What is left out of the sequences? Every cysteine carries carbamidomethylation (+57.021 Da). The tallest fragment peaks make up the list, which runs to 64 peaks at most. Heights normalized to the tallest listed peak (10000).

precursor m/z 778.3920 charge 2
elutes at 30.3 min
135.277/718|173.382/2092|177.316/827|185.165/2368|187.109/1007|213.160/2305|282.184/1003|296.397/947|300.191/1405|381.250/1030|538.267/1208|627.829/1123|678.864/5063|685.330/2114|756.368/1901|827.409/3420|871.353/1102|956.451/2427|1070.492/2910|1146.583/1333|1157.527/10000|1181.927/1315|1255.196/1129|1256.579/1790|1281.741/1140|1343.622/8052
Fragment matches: y10 1157.527, y12 1343.622, y7 827.409, y9 1070.492, y8 956.451, a2 185.165, b2 213.160, y5 685.330, y6 756.368, y11 1256.579, b3 300.191, y4 538.267, b4-H2O 381.250, int. VS 187.109, b3-H2O 282.184
Peptide: IVSVSNEAAFEYAR
Conf.: very strong, 99%
Elemental formula: C69H106N18O23
Error: +1.0 ppm
Cleavages seen: 9 of 13
Protein match: Cysteine synthase (cysK1, A0A0D8FRU4)
Protein positions: 240-253
Organism: Ferrimicrobium acidiphilum
Measured neutral mass: 1554.769 Da
Residues whose order the peaks leave open: I1-V2, E11-R14

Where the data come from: The sample was sourced from Ferrimicrobium acidiphilum DSM 19497. The sample: strain: DSM 19497; material: cells. Proteins were digested with trypsin. How were the spectra acquired? On Orbitrap Fusion, using HCD.